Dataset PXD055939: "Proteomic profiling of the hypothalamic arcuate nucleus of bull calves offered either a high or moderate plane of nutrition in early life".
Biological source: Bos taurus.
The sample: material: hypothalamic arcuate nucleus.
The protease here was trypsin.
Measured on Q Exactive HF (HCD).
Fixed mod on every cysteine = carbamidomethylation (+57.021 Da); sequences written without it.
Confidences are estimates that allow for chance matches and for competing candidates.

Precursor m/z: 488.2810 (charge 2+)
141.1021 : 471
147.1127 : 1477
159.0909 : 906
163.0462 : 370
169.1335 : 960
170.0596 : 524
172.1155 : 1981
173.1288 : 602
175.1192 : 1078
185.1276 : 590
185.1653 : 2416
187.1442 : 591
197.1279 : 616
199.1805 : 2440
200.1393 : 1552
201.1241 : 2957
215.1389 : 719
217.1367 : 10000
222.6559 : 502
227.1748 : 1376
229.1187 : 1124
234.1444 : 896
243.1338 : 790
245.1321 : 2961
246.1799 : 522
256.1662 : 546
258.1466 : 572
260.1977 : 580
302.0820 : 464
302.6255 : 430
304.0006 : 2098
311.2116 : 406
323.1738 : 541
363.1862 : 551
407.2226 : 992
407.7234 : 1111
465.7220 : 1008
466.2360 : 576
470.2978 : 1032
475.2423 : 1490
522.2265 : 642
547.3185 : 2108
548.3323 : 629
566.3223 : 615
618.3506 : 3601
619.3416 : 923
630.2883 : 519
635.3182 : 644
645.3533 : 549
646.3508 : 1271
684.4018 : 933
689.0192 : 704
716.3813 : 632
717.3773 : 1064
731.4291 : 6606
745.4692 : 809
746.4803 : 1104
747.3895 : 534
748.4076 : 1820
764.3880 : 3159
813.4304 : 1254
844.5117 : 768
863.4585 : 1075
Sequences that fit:
1. MIIAALESK: firm
Mods: none
Explained intensity: 33%
Fragment annotation: 147.11 -> y1; 217.14 -> a2; 234.14 -> y2; 245.13 -> b2; 256.17 -> int(IAA); 363.19 -> y3; 618.35 -> y6; 731.43 -> y7; 844.51 -> y8